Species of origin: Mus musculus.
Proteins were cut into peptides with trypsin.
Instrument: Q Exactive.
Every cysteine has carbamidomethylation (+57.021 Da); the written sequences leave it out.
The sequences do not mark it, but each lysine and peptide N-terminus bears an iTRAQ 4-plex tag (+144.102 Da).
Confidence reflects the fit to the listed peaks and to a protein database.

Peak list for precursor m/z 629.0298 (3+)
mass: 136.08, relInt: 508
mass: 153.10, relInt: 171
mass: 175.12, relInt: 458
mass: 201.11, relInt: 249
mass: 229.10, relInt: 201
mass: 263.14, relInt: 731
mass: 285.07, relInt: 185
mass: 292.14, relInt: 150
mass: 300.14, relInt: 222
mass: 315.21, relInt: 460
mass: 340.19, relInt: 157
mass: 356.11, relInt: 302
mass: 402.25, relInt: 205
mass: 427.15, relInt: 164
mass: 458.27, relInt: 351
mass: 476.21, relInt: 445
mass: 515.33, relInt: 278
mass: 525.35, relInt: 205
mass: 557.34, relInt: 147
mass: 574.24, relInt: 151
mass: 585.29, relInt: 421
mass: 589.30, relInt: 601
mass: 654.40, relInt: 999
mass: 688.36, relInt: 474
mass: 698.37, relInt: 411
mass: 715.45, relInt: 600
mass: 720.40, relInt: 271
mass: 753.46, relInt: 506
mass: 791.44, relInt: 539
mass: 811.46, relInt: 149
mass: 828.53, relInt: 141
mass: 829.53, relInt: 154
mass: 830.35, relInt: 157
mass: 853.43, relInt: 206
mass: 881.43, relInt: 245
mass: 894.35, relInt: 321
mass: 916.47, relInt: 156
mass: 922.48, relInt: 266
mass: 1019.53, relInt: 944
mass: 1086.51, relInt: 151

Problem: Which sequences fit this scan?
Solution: GIPIEVIPMAYVPVSR (99%)

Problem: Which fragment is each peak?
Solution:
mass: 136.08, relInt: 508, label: immonium Y
mass: 153.10, relInt: 171, label: unassigned
mass: 175.12, relInt: 458, label: y1
mass: 201.11, relInt: 249, label: int. PM-CO
mass: 229.10, relInt: 201, label: int. PM
mass: 263.14, relInt: 731, label: int. YV
mass: 285.07, relInt: 185, label: unassigned
mass: 292.14, relInt: 150, label: unassigned
mass: 300.14, relInt: 222, label: int. PMA
mass: 315.21, relInt: 460, label: b2
mass: 340.19, relInt: 157, label: int. PIE
mass: 356.11, relInt: 302, label: unassigned
mass: 402.25, relInt: 205, label: unassigned
mass: 427.15, relInt: 164, label: unassigned
mass: 458.27, relInt: 351, label: y4
mass: 476.21, relInt: 445, label: unassigned
mass: 515.33, relInt: 278, label: unassigned
mass: 525.35, relInt: 205, label: b4
mass: 557.34, relInt: 147, label: y5
mass: 574.24, relInt: 151, label: unassigned
mass: 585.29, relInt: 421, label: unassigned
mass: 589.30, relInt: 601, label: unassigned
mass: 654.40, relInt: 999, label: b5
mass: 688.36, relInt: 474, label: unassigned
mass: 698.37, relInt: 411, label: unassigned
mass: 715.45, relInt: 600, label: unassigned
mass: 720.40, relInt: 271, label: y6
mass: 753.46, relInt: 506, label: b6
mass: 791.44, relInt: 539, label: y7
mass: 811.46, relInt: 149, label: unassigned
mass: 828.53, relInt: 141, label: unassigned
mass: 829.53, relInt: 154, label: unassigned
mass: 830.35, relInt: 157, label: unassigned
mass: 853.43, relInt: 206, label: unassigned
mass: 881.43, relInt: 245, label: unassigned
mass: 894.35, relInt: 321, label: unassigned
mass: 916.47, relInt: 156, label: unassigned
mass: 922.48, relInt: 266, label: y8
mass: 1019.53, relInt: 944, label: y9
mass: 1086.51, relInt: 151, label: unassigned

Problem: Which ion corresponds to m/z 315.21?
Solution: The peak at m/z 315.21 is b2: the first 2 residues (GI), charge 1+.

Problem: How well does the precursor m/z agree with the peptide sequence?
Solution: A theoretical m/z of 629.0294 puts the error at +0.6 ppm.

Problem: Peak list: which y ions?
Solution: y1, y4, y5, y6, y7, y8 and y9.

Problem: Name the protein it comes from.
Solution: Ribose-5-phosphate isomerase (Rpia, P47968), residues 205 to 220.